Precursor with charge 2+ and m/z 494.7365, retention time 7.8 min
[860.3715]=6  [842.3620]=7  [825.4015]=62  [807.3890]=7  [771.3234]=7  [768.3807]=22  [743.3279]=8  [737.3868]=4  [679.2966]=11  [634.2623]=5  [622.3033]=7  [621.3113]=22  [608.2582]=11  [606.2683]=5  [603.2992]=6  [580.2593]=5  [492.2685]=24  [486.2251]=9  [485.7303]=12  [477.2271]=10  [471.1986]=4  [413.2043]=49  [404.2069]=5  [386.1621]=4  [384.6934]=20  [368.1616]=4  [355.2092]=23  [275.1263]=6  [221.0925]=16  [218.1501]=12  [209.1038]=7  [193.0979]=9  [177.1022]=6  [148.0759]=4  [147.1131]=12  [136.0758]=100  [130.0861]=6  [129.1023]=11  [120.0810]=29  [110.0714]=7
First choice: YGFEHHAK (prob. 99%)
Modifications: none
Chemical formula: C46H61N13O12
Theoretical neutral mass: 987.4563 Da
Bonds covered: 7 of 7
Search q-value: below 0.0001
Taxon: Methanococcus maripaludis
Observed mass: 987.458 Da
Order taken from the database: none
Labelled peaks:
110.07 Imm-H
120.08 Imm-F
129.10 y1-H2O
130.09 y1-NH3
136.08 Imm-Y
147.11 y1
193.10 a2
209.10 int. HA
218.15 y2
221.09 b2
275.13 int. HH
355.21 y3
368.16 b3
384.69 y6^2
386.16 b6^2
413.20 y7^2
471.20 int. GFEH
485.73 parent-H2O^2
486.23 parent-NH3^2
492.27 y4
603.30 y5-H2O
606.27 a5
621.31 y5
634.26 b5
743.33 a6
768.38 y6
771.32 b6
807.39 y7-H2O
825.40 y7
842.36 b7

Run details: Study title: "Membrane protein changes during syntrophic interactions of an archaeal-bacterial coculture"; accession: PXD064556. The study's record names Nitratidesulfovibrio vulgaris str. Hildenborough and Methanococcus maripaludis S2. Recorded for this sample: treatment: monoculture; material: whole cells; medium: CCMA medium, anaerobic, 37 °C; time: stationary phase. Peptides were generated by digestion with trypsin. Note that the data were acquired on Orbitrap Exploris 480 with HCD fragmentation.